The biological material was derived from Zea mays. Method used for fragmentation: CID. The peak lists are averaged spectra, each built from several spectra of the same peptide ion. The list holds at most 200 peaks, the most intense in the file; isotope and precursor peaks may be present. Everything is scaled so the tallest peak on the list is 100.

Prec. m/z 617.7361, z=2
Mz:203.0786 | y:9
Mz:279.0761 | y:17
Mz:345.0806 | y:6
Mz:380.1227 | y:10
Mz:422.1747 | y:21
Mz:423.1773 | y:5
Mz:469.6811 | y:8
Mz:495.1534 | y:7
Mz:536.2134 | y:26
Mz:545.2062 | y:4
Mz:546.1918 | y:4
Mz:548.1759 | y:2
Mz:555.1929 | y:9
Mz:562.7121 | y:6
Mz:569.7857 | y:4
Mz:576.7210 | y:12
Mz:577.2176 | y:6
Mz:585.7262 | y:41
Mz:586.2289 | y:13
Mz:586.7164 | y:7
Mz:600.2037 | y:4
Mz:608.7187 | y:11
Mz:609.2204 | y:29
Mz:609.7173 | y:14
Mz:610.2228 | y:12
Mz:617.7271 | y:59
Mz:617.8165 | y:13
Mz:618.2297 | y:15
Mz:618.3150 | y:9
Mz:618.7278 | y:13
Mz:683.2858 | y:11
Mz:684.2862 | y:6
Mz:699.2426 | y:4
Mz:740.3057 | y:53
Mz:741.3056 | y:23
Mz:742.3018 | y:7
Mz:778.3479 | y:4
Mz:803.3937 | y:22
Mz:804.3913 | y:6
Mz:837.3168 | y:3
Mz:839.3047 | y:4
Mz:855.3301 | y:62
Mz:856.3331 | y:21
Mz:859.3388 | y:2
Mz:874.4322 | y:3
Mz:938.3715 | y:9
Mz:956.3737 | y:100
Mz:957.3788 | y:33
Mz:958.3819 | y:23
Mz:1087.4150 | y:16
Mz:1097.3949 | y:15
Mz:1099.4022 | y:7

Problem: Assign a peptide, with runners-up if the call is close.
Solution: M[Oxidation]MTDGFNSC[Carbamidomethyl]R (90%) or MM[Oxidation]TDGFNSC[Carbamidomethyl]R (10%)

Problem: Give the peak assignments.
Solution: 422.1747 (y3 +SC[Carbamidomethyl]R), 536.2134 (y4 +N), 683.2858 (y5 +F), 740.3057 (y6 +G), 855.3301 (y7 +D), 956.3737 (y8 +T), 1087.4150 (y9 +M), 279.0761 (b2 +M[Oxidation]M), 380.1227 (b3 +T), 495.1534 (b4 +D), 699.2426 (b6 +GF), 837.3168 (y7-H2O), 938.3715 (y8-H2O), 469.6811 (y8-H2O²⁺), 585.7262 (precursor-CH4SO²⁺), 608.7187 (precursor-H2O²⁺), 609.2204 (precursor-NH3²⁺), 617.7271 (precursor²⁺), 423.1773 (y3 M+1), 586.2289 (precursor-CH4SO²⁺ M+1), 609.7173 (precursor-NH3²⁺ M+1), 610.2228 (precursor-NH3²⁺ M+2), 618.2297 (precursor²⁺ M+1), 618.7278 (precursor²⁺ M+2), 684.2862 (y5 M+1), 741.3056 (y6 M+1), 742.3018 (y6 M+2), 856.3331 (y7 M+1), 957.3788 (y8 M+1), 958.3819 (y8 M+2)